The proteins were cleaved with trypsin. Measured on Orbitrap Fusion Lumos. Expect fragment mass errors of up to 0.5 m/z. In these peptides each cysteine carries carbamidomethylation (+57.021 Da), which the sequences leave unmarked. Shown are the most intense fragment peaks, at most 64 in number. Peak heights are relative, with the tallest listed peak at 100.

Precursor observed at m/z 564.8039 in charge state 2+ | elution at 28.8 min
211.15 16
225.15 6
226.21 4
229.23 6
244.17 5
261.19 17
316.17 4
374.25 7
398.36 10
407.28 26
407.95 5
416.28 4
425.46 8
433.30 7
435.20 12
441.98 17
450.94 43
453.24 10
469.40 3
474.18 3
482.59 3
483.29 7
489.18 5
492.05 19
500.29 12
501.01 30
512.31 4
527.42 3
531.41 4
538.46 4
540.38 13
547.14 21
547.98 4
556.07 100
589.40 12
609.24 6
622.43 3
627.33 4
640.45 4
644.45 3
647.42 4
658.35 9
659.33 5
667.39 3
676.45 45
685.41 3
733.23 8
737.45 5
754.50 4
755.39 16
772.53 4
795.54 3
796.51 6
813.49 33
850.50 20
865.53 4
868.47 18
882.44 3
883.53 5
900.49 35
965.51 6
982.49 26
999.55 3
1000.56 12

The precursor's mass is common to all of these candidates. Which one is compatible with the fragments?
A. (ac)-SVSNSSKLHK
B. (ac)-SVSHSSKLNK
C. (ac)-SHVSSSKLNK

(B)

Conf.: confident, 99%
Peak labels: 261.19 -> y2, 374.25 -> y3, 589.40 -> y5, 676.45 -> y6, 813.49 -> y7, 407.28 -> y7++, 900.49 -> y8, 450.94 -> y8++, 999.55 -> y9, 500.29 -> y9++, 229.23 -> b2, 316.17 -> b3, 453.24 -> b4, 540.38 -> b5, 627.33 -> b6, 755.39 -> b7, 868.47 -> b8, 982.49 -> b9, 244.17 -> y2-NH3, 658.35 -> y6-H2O, 795.54 -> y7-H2O, 796.51 -> y7-NH3, 398.36 -> y7-H2O++, 882.44 -> y8-H2O, 883.53 -> y8-NH3, 441.98 -> y8-H2O++, 211.15 -> b2-H2O, 435.20 -> b4-H2O, 609.24 -> b6-H2O, 737.45 -> b7-H2O, 850.50 -> b8-H2O, 965.51 -> b9-NH3, 512.31 -> a5, 556.07 -> precursor-H2O++